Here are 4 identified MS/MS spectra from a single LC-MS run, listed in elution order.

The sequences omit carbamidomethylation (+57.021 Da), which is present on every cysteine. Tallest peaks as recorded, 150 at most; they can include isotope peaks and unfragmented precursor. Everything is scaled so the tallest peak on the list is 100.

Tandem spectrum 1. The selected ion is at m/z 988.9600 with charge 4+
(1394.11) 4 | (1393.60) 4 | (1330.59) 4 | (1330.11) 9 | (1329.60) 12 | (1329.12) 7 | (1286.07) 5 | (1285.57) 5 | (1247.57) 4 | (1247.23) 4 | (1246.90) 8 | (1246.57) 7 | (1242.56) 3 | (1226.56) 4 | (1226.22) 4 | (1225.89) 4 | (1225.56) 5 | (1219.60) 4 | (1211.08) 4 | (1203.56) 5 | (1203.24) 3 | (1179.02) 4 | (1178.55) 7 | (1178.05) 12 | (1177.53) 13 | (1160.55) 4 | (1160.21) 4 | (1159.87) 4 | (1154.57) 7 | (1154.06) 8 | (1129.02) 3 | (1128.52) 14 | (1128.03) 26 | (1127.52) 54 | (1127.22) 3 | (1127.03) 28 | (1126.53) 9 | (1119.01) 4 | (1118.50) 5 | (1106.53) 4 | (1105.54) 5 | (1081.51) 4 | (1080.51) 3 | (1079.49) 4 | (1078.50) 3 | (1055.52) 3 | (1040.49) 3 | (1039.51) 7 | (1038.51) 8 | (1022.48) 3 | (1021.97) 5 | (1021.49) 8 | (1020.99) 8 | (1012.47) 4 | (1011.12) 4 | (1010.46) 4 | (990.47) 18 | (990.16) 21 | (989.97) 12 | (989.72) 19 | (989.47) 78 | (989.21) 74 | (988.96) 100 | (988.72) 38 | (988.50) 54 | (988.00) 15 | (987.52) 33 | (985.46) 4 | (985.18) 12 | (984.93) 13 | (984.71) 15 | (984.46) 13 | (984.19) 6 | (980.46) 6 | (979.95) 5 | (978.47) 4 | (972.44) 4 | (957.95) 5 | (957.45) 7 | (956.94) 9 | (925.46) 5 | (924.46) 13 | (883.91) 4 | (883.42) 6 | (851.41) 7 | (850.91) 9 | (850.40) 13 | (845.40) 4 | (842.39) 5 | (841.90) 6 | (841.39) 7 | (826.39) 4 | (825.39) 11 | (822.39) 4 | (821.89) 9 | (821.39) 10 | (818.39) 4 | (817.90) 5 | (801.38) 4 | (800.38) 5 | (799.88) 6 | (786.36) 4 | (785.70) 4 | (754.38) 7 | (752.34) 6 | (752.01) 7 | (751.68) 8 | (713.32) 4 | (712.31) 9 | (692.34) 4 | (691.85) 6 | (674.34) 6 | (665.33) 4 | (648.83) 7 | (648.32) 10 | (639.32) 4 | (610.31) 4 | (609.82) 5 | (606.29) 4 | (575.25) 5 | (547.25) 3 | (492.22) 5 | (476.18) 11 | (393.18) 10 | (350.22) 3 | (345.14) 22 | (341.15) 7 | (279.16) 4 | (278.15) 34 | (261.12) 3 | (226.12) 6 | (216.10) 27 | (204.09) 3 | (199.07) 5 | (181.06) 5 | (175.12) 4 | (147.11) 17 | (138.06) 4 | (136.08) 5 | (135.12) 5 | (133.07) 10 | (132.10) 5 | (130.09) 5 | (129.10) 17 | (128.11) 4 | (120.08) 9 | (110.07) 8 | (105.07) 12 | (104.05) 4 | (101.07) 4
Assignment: SQEMVHLVNKESSETPDQFMTADETRNLQNVDMK at M+1
Confidence: probable
Lower-ranked matches: none
Mods: none; Explained intensity: 53%; Bond coverage: 24 of 33; Species: Homo sapiens; Measured neutral mass: 3951.811 Da (M+1 peak)
Fragment assignments: 988.96 [precursor^4+ 13C] | 989.21 [precursor^4+ 13C2] | 988.72 [precursor^4+] | 278.15 [y2] | 1127.03 [y19^2+] | 216.10 [b2] | 345.14 [b3] | 129.10 [y1-H2O] | 147.11 [y1] | 984.71 [precursor-NH3^4+ 13C] | 984.46 [precursor-NH3^4+] | 1177.53 [y20^2+] | 850.40 [b15^2+] | 924.46 [b8] | 1178.05 [y20^2+ 13C] | 825.39 [b7] | 476.18 [b4] | 648.32 [b11^2+] | 393.18 [y3] | 120.08 [imm F] | 712.31 [b6] | 1126.53 [y29^3+] | 956.94 [y16^2+] | 751.68 [y19^3+] | 1038.51 [b9] | 1021.49 [y17^2+ 13C] | 1020.99 [y17^2+] | 110.07 [imm H] | 1039.51 [b9 13C] | 1178.55 [y20^2+ 13C2] | 341.15 [internal-PDQ] | 957.45 [y16^2+ 13C] | 648.83 [b11^2+ 13C] | 752.01 [y19^3+ 13C] | 841.39 [b15-H2O^2+] | 799.88 [b14^2+] | 691.85 [b12^2+] | 883.42 [y15^2+] | 674.34 [y11^2+] | 841.90 [b15-NH3^2+] | 752.34 [y19^3+ 13C2] | 817.90 [y14^2+] | 575.25 [b5] | 1286.07 [y22^2+ 13C] | 925.46 [b8 13C] | 1118.50 [y19-NH3^2+] | 1285.57 [y22^2+] | 199.07 [b2-NH3] | 1203.56 [y31^3+ 13C] | 130.09 [y1-NH3] | 800.38 [b14^2+ 13C] | 957.95 [y16^2+ 13C2] | 1225.56 [b32^3+] | 609.82 [y10^2+] | 842.39 [b15-NH3^2+ 13C] | 104.05 [imm M] | 606.29 [y5] | 1225.89 [b32^3+ 13C] | 826.39 [b7 13C] | 1226.22 [b32^3+ 13C2] | 818.39 [y14^2+ 13C] | 665.33 [y11-H2O^2+] | 639.32 [b11-H2O^2+] | 101.07 [imm Q] | 1119.01 [y19-NH3^2+ 13C] | 279.16 [y2 13C] | 1393.60 [y24^2+] | 1012.47 [y17-NH3^2+] | 1226.56 [b32^3+ 13C3] | 350.22 [internal-VHL] | 547.25 [a5] | 1078.50 [y18^2+] | 261.12 [y2-NH3] | 1203.24 [y31^3+]

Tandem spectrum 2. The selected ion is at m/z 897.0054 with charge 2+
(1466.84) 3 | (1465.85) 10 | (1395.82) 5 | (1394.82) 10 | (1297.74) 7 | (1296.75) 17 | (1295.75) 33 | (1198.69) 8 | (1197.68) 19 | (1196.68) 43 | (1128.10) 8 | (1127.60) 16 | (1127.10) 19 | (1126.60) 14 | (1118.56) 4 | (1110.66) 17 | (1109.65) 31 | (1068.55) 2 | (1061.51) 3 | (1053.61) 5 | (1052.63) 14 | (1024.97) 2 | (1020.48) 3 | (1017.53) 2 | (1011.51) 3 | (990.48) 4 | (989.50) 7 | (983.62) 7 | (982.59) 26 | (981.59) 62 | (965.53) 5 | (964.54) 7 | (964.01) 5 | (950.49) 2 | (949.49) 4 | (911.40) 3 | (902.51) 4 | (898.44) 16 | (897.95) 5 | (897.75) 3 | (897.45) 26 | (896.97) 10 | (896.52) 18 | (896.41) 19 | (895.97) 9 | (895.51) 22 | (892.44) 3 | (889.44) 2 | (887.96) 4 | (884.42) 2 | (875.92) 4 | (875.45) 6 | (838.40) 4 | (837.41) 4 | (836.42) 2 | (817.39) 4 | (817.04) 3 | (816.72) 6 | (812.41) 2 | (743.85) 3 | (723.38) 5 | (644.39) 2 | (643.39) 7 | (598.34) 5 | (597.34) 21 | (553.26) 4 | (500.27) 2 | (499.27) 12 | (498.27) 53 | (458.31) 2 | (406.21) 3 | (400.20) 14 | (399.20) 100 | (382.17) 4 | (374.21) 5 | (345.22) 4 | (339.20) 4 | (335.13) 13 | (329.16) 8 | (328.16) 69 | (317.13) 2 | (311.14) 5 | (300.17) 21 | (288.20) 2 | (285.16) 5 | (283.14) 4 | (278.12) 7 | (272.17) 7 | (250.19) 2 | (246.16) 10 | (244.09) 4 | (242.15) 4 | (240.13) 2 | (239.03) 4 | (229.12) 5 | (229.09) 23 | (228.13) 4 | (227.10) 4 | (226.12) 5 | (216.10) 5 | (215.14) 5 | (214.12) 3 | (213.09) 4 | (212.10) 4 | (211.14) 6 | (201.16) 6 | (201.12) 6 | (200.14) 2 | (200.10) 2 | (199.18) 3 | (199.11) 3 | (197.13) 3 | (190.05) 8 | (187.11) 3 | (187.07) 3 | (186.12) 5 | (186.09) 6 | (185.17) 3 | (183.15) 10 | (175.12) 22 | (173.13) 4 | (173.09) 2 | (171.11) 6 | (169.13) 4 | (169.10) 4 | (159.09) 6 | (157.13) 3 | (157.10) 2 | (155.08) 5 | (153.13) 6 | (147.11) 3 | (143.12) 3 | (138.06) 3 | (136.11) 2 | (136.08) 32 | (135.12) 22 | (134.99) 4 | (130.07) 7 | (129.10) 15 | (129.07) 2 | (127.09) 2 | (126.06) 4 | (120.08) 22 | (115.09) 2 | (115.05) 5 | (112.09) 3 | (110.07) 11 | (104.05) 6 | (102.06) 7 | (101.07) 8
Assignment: [+43.0058]-ANVAVVSGAPLQGQLVAR
Confidence: secure
Lower-ranked matches: none
Mods: carbamylation on the N-terminus; Error: +0.4 ppm; Explained intensity: 55%; Bond coverage: 14 of 17; Species: Homo sapiens; Measured neutral mass: 1791.996 Da
Fragment assignments: 399.20 [b4] | 328.16 [b3] | 981.59 [y9] | 498.27 [b5] | 1196.68 [y12] | 1295.75 [y13] | 1109.65 [y11] | 982.59 [y9 13C] | 229.09 [b2] | 175.12 [y1] | 597.34 [b6] | 300.17 [a3] | 1197.68 [y12 13C] | 1296.75 [y13 13C] | 1110.66 [y11 13C] | 400.20 [b4 13C] | 1052.63 [y10] | 499.27 [b5 13C] | 1394.82 [y14] | 246.16 [y2] | 1465.85 [y15] | 183.15 [internal-PL-CO] | 329.16 [b3 13C] | 101.07 [imm Q] | 1198.69 [y12 13C2] | 643.39 [y6] | 186.09 [internal-QG] | 211.14 [internal-PL] | 171.11 [internal-VA] | 1395.82 [y14 13C] | 598.34 [b6 13C] | 226.12 [internal-GAP] | 186.12 [internal-NV-CO] | 216.10 [internal-SGA] | 723.38 [b8-H2O] | 311.14 [b3-NH3] | 115.05 [b1] | 285.16 [internal-NVA] | 345.22 [y3] | 339.20 [internal-PLQ] | 382.17 [b4-NH3] | 169.10 [internal-AP] | 242.15 [internal-LQ] | 214.12 [internal-NV] | 112.09 [imm R-NH3] | 143.12 [internal-VA-CO] | 187.11 [internal-VS] | 129.07 [internal-GA] | 458.31 [y4]

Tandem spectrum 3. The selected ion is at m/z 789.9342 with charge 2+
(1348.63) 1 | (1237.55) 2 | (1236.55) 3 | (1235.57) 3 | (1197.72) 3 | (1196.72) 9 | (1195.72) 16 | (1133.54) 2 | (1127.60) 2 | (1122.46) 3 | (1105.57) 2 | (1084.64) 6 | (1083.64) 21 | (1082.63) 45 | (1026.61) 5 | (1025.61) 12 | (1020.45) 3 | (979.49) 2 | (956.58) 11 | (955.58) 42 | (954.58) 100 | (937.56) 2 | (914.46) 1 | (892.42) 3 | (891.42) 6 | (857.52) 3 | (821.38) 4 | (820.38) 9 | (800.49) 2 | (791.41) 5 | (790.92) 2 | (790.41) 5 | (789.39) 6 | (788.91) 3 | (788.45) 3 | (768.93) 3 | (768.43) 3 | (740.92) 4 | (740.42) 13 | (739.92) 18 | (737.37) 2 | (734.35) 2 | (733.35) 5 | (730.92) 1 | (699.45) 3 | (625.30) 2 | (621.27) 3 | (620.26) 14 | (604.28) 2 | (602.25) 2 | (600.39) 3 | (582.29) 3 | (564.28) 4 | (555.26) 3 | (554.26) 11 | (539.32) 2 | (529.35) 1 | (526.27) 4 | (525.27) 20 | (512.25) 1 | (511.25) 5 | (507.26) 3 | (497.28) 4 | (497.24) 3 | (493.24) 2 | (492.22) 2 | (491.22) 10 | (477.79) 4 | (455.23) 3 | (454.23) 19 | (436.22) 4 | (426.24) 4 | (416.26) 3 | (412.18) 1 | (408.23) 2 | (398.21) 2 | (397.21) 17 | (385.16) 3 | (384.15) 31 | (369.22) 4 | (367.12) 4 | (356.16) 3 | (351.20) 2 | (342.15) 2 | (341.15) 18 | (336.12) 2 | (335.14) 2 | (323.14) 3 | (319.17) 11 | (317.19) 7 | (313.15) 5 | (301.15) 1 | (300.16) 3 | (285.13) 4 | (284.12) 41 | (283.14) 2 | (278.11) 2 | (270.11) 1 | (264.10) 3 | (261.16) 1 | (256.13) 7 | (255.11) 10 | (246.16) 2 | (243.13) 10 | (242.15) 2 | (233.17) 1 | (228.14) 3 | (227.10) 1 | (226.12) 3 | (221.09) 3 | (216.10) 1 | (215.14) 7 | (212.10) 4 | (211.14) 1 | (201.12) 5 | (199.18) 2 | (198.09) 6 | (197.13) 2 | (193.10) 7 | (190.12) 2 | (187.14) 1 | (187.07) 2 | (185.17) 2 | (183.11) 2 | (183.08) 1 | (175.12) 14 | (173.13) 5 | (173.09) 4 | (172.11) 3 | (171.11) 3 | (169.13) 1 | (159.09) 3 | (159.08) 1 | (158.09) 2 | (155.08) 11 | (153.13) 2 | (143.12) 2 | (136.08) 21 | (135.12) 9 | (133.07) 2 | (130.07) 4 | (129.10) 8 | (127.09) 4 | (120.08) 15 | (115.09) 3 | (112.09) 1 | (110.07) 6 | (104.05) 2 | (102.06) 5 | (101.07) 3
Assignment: [+43.0058]-GPGELGAPGTVALVAAR
Confidence: secure
Lower-ranked matches: none
Mods: carbamylation on the N-terminus; Error: +0.8 ppm; Explained intensity: 65%; Bond coverage: 16 of 16; Species: Homo sapiens; Measured neutral mass: 1577.854 Da
Fragment assignments: 954.58 [y10] | 1082.63 [y12] | 955.58 [y10 13C] | 284.12 [internal-PGE] | 384.15 [b4] | 1083.64 [y12 13C] | 525.27 [internal-PGELGA] | 454.23 [internal-PGELG] | 739.92 [y16^2+] | 397.21 [internal-PGEL] | 1195.72 [y13] | 175.12 [y1] | 740.42 [y16^2+ 13C] | 1025.61 [y11] | 956.58 [y10 13C2] | 155.08 [internal-PG] | 554.26 [b6] | 255.11 [b3] | 243.13 [internal-EL] | 1196.72 [y13 13C] | 256.13 [internal-PGT] | 317.19 [y3] | 215.14 [internal-EL-CO] | 198.09 [b2] | 1084.64 [y12 13C2] | 1026.61 [y11 13C] | 201.12 [internal-TV] | 173.13 [internal-TV-CO] | 102.06 [imm E] | 127.09 [internal-PG-CO] | 526.27 [internal-PGELGA 13C] | 426.24 [internal-PGTVA] | 285.13 [internal-PGE 13C] | 740.92 [y16^2+ 13C2] | 477.79 [y10^2+] | 300.16 [internal-GEL] | 600.39 [y6] | 385.16 [b4 13C] | 455.23 [internal-PGELG 13C] | 226.12 [internal-GAP] | 356.16 [a4] | 497.24 [b5] | 1197.72 [y13 13C2] | 416.26 [y4] | 857.52 [y9] | 171.11 [internal-LG] | 699.45 [y7] | 246.16 [y2] | 398.21 [internal-PGEL 13C] | 539.32 [internal-PGTVAL] | 625.30 [b7] | 937.56 [y10-NH3] | 979.49 [b11] | 283.14 [internal-GAPG] | 158.09 [y1-NH3] | 800.49 [y8] | 242.15 [internal-LGA] | 183.11 [internal-TV-H2O] | 143.12 [internal-LG-CO] | 187.07 [internal-GE] | 112.09 [imm R-NH3] | 529.35 [y5] | 159.08 [internal-GT] | 730.92 [y16-H2O^2+]

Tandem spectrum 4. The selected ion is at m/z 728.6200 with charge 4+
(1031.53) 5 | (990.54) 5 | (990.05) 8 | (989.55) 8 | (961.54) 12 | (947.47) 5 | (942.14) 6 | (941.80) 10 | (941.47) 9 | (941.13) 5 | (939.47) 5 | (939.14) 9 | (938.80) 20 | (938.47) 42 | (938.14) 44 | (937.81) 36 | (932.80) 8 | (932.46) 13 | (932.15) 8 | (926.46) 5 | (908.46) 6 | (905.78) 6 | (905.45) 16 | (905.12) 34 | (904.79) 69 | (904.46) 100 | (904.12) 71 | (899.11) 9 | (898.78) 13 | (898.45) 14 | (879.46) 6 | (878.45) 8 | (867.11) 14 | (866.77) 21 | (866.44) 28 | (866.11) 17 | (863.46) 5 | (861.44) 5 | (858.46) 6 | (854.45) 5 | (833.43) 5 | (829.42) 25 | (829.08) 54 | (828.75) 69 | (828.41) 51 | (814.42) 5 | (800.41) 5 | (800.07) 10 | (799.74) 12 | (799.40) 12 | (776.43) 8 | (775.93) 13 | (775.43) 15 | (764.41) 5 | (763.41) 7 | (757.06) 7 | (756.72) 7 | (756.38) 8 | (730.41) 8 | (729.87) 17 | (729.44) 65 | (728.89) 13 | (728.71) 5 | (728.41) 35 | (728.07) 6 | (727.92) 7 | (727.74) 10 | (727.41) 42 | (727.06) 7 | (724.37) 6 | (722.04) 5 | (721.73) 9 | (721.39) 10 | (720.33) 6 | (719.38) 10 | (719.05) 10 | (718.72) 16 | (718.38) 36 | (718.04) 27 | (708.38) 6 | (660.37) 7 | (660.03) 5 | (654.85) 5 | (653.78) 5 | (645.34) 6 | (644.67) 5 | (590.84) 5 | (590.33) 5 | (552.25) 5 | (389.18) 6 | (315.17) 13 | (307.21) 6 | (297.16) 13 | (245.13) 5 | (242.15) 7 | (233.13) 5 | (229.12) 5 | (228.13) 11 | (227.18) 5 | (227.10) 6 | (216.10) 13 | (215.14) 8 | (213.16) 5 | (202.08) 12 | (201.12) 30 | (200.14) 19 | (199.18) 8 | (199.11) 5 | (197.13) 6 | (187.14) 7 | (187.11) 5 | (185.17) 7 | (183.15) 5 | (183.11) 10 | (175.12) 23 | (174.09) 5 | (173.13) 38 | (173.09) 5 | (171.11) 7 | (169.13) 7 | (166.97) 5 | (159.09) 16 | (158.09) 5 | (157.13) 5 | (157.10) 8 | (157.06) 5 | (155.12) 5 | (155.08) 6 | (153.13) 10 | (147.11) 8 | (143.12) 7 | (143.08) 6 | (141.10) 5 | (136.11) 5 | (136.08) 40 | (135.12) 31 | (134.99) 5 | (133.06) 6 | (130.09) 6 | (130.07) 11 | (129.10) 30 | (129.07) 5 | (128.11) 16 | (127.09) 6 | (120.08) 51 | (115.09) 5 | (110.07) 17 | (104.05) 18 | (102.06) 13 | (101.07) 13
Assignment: VTNLSEDTRETDLQELFRPFGSISR at M+1
Confidence: probable
Lower-ranked matches: VTNLSEDTRETDLQ[+0.9840]ELFRPFGSISR - outside chance
Mods: none; Explained intensity: 53%; Bond coverage: 12 of 24; Species: Homo sapiens; Measured neutral mass: 2910.451 Da (M+1 peak)
Fragment assignments (best match): 904.46 [y23^3+ 13C] | 904.12 [y23^3+] | 904.79 [y23^3+ 13C2] | 828.75 [y21^3+ 13C] | 829.08 [y21^3+ 13C2] | 120.08 [imm F] | 828.41 [y21^3+] | 938.14 [y24^3+ 13C] | 938.47 [y24^3+ 13C2] | 173.13 [a2] | 718.38 [y18^3+ 13C] | 937.81 [y24^3+] | 905.12 [y23^3+ 13C3] | 201.12 [b2] | 866.44 [y22^3+ 13C] | 718.04 [y18^3+] | 829.42 [y21^3+ 13C3] | 175.12 [y1] | 866.77 [y22^3+ 13C2] | 938.80 [y24^3+ 13C3] | 866.11 [y22^3+] | 718.72 [y18^3+ 13C2] | 775.43 [y13^2+] | 867.11 [y22^3+ 13C3] | 102.06 [imm E] | 315.17 [b3] | 775.93 [y13^2+ 13C] | 297.16 [b3-H2O] | 101.07 [imm Q] | 799.74 [y20^3+ 13C] | 799.40 [y20^3+] | 719.05 [y18^3+ 13C3] | 183.11 [b2-H2O] | 800.07 [y20^3+ 13C2] | 776.43 [y13^2+ 13C2] | 756.38 [y19^3+] | 757.06 [y19^3+ 13C2] | 763.41 [y7] | 756.72 [y19^3+ 13C] | 389.18 [internal-PFGS] | 764.41 [y7 13C] | 158.09 [y1-NH3] | 590.33 [y10^2+] | 654.85 [y11^2+] | 800.41 [y20^3+ 13C3] | 590.84 [y10^2+ 13C]

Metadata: The biological source of the sample is Homo sapiens. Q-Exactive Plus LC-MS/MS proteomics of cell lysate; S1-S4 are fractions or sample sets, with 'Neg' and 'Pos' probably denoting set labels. The sample was digested using trypsin. Fragmentation type: HCD.